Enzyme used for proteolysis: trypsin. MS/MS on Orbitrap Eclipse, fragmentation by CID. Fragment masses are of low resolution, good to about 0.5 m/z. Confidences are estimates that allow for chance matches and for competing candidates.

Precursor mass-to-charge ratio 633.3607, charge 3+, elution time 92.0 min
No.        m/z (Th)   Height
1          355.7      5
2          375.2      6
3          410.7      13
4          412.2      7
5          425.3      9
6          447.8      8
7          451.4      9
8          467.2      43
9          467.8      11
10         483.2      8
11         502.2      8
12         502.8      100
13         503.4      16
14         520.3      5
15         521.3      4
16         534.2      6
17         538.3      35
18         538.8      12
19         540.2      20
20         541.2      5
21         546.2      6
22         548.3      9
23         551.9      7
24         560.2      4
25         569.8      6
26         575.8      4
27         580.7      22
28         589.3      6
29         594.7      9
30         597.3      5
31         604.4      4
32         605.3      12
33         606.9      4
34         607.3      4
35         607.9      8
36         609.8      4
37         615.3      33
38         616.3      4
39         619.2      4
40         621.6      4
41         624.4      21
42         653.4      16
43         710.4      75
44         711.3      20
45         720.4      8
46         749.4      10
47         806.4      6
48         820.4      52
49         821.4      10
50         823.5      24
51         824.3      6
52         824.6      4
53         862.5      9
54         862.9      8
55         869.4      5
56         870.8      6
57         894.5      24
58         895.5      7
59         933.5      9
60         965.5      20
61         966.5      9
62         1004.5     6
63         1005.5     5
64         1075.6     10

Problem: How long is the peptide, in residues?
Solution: Residues: 15.

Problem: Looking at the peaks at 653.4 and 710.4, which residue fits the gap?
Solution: The observed gap, 57.0, agrees with the residue mass of glycine (G), 57.0.

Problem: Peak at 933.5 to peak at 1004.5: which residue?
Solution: Gap of 71.0 observed, consistent with residue mass 71.0 for alanine (A).

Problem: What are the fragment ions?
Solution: {"y3": 425.3, "y5": 653.4, "y6": 710.4, "y6^2+": 355.7, "y7": 823.5, "y7^2+": 412.2, "y8": 894.5, "y8^2+": 447.8, "y9": 965.5, "y9^2+": 483.2, "b4": 749.4, "b5": 820.4, "b6": 933.5, "b6^2+": 467.2, "b7": 1004.5, "b7^2+": 502.8, "b8": 1075.6, "b8^2+": 538.3, "b9^2+": 594.7, "b14^2+": 862.5, "y4 or y10^2+": 540.2, "y6 isotope": 711.3, "b5 isotope": 821.4, "y8 isotope": 895.5, "y9 isotope": 966.5, "b7 isotope": 1005.5}

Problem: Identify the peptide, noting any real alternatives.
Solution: (tmtpro)-TDLDAIAALGLDHIR (high, 99%)